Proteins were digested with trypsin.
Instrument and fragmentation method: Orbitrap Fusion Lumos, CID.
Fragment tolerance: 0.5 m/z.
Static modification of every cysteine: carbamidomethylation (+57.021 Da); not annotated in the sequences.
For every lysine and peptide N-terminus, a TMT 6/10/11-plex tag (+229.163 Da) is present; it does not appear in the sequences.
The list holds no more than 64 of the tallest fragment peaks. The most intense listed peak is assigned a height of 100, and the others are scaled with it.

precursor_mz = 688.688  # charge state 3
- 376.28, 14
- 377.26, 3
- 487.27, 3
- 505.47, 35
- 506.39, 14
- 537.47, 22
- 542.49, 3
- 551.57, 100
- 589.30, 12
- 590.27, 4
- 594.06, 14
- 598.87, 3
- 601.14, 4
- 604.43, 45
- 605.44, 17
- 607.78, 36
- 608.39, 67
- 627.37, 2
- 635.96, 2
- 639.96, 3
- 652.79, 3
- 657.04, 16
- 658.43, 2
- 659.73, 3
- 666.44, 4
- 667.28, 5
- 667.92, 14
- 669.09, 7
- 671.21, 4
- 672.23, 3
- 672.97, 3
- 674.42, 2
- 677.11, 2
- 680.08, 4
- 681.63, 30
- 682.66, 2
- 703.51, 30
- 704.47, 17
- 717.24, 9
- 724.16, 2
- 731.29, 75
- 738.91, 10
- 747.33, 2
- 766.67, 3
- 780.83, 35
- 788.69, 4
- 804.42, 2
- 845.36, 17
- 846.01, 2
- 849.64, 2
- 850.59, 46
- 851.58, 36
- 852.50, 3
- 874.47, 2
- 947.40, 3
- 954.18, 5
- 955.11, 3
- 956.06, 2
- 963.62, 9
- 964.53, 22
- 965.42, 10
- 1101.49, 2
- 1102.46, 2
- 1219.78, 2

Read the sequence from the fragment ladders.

Precursor: m/z 688.688; charge: 3+; neutral mass: 2063.042 Da.

y ladder, starting at 19.018 for water plus a proton, read from the C-terminus:
y1 376.28: +357.26 = K(+229.16)
y2 505.47: +129.19 = E
y3 604.43: +98.96 = V
y4 703.51: +99.08 = V
y5 850.59: +147.08 = F
y6 963.62: +113.03 = L/I
The whole peptide (MH+) lies 1100.43 above the last y ion, matching an unresolved gap

The b series goes from the N-terminus, and its starting value is a proton (1.007):
b? 589.30: +588.29 = an unresolved gap
b? 747.33: +158.03 = tentatively A + S, or G + T, order unknown
b? 804.42: +57.09 = G
b? 964.53: +160.11 = C(+57.02)
b? 1101.49: +136.96 = H

Putting the steps together: [gap 588.29][gap 158.03]GCHLFVVEK. This is not a full sequence. Read L as L or I.

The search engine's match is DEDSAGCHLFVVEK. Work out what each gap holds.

588.29 Da is [TMT6plex]-DED, whose residues add up to 588.259.
158.03 Da is SA, whose residues add up to 158.069.
Peptide mass: 2063.040 Da (calculated).

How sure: secure, 99%
Fragment annotation: y1 at 376.28, y1 13C at 377.26, y2 at 505.47, y2 13C at 506.39, b8++ at 551.57, b3 at 589.30, b3 13C at 590.27, y3 at 604.43, y3 13C at 605.44, b9++ at 607.78, b4-H2O at 658.43, b10++ at 681.63, y4 at 703.51, y4 13C at 704.47, b11++ at 731.29, b5 at 747.33, b12++ at 780.83, b6 at 804.42, b13++ at 845.36, y5 at 850.59, y6 at 963.62, b7 at 964.53, b7 13C at 965.42, b8 at 1101.49